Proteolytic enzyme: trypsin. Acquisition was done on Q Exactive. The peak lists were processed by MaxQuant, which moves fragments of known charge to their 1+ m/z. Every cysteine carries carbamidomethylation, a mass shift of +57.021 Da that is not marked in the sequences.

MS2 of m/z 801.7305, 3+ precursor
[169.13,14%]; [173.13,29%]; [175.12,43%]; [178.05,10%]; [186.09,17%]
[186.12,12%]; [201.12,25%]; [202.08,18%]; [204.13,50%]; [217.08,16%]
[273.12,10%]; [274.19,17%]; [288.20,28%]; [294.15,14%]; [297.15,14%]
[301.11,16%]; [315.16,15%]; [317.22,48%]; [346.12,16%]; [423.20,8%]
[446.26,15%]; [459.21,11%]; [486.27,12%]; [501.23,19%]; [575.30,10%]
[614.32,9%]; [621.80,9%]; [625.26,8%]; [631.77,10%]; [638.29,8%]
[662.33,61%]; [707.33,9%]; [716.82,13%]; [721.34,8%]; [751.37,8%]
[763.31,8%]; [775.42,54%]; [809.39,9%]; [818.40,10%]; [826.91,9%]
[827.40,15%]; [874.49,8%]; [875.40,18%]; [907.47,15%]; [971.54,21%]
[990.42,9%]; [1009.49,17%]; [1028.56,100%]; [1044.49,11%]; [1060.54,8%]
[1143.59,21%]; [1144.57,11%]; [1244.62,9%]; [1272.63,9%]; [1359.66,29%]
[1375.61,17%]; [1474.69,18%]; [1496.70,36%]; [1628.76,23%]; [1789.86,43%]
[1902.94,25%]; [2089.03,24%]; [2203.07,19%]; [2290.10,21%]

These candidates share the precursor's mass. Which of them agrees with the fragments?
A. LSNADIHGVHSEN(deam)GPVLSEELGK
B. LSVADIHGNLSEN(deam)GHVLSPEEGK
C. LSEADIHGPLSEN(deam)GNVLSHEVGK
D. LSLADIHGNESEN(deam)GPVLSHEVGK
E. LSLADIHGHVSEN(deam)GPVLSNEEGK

A

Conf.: secure, 99%
Matched peaks: y2 +GK (204.13), y3 +L (317.22), y4 +E (446.26), y5 +E (575.30), y6 +S (662.33), y7 +L (775.42), y8 +V (874.49), y9 +P (971.54), y9^2 (486.27), y10 +G (1028.56), y11 +N(deam) (1143.59), y12 +E (1272.63), y13 +S (1359.66), y14 +H (1496.70), y16^2 +GV (826.91), y17 +H (1789.86), y18 +I (1902.94), y19^2 +D (1009.49), y20 +A (2089.03), y21 +N (2203.07), y22 +S (2290.10), b2 +LS (201.12), b3 +N (315.16), b5 +AD (501.23), b6 +I (614.32), b7 +H (751.37), b9 +GV (907.47), b13 (1375.61), b14^2 +G (716.82), b16 +PV (1628.76), y2-H2O (186.12), y16-NH3^2 (818.40), b3-H2O (297.15), b12-H2O^2 (621.80), a2 (173.13), int. NA (186.09), int. SN (202.08), int. SE (217.08), int. SNA (273.12), int. HGV (294.15), int. NAD (301.11), int. SEE (346.12), int. DIHG (423.20), int. LSEE (459.21)